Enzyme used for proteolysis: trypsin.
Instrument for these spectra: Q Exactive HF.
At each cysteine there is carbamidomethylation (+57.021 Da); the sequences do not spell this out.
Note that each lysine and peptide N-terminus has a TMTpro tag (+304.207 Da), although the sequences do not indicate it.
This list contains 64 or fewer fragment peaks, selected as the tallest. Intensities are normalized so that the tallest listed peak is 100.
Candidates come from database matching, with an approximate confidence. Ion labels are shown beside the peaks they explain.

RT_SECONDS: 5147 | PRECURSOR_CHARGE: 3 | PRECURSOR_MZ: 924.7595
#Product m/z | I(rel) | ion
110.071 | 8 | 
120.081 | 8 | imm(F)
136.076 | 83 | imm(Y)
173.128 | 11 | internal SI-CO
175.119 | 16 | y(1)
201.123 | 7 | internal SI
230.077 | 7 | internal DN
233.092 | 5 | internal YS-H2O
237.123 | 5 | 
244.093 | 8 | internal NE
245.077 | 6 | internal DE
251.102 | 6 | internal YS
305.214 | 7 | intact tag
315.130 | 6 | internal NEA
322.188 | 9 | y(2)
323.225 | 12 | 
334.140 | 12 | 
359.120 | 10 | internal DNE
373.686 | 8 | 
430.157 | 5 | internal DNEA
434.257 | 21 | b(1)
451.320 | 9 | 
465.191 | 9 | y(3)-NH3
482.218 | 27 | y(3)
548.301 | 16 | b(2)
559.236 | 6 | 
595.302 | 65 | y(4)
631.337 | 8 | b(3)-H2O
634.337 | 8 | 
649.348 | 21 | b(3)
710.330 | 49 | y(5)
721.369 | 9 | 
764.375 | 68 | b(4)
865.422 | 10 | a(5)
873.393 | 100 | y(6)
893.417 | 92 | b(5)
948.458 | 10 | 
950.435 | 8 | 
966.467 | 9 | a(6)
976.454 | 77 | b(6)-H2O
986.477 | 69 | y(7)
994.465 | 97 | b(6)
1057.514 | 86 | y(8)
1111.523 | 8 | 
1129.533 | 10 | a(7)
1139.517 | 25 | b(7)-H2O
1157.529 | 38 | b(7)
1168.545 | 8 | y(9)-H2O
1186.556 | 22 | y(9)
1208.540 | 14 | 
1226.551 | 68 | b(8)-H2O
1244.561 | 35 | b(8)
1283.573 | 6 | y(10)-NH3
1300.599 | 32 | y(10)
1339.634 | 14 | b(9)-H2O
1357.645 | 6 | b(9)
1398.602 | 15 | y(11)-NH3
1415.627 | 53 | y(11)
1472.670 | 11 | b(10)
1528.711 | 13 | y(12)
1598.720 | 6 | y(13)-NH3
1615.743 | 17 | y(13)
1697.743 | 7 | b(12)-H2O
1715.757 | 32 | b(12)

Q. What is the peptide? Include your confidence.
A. ENTDETYSIDNEALYDICFR - 0.99

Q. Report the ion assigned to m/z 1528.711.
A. What appears at m/z 1528.711 is y(12), namely the last 12 residues (IDNEALYDICFR), charge 1+.